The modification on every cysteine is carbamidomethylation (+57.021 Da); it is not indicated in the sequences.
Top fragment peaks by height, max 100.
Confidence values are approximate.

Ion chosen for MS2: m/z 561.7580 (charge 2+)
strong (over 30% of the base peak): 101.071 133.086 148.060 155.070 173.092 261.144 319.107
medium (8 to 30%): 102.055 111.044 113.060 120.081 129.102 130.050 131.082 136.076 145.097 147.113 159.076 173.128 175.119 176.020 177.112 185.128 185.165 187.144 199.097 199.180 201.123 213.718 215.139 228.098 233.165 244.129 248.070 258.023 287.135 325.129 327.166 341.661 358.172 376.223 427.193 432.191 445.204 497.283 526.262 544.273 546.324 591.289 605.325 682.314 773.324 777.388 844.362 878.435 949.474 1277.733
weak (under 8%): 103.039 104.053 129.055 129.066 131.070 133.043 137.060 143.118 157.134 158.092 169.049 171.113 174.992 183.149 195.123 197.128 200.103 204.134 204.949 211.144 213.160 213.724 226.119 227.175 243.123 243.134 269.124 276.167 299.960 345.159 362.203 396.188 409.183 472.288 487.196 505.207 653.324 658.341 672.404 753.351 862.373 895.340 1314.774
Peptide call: SAQASVSCALE, probability 0.99
Elemental formula: C44H75N13O19S | Precursor mass error: -0.7 ppm | Explained intensity: 34% | Bond coverage: 7 of 10 | Taxon: Homo sapiens | Observed mass: 1121.501 Da | Peptide ends: one end was not made by the enzyme
Fragment matches: imm(Q) = 101.071, imm(E) = 102.055, y1-H2O = 130.050, a2 = 131.082, imm(C(cam)) = 133.043, y1 = 148.060, b2 = 159.076, y2-H2O = 243.134, y2 = 261.144, b3-H2O = 269.124, b3 = 287.135, int SCA = 319.107, int CAL = 345.159, b4 = 358.172, b5-H2O = 427.193, int SCAL = 432.191, b5 = 445.204, b6-H2O = 526.262, b6 = 544.273, b8-H2O = 773.324, b9-H2O = 844.362, b9 = 862.373

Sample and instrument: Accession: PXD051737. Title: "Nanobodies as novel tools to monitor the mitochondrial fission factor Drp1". Biological source: Homo sapiens. Experimental condition: strain: U2OS; material: cell lysate pull-down (bound fraction); extract: nanotrap immunoprecipitation. Proteolytic enzyme: trypsin. Run on Q Exactive HF. The peak lists were processed by MaxQuant, which moves fragments of known charge to their 1+ m/z.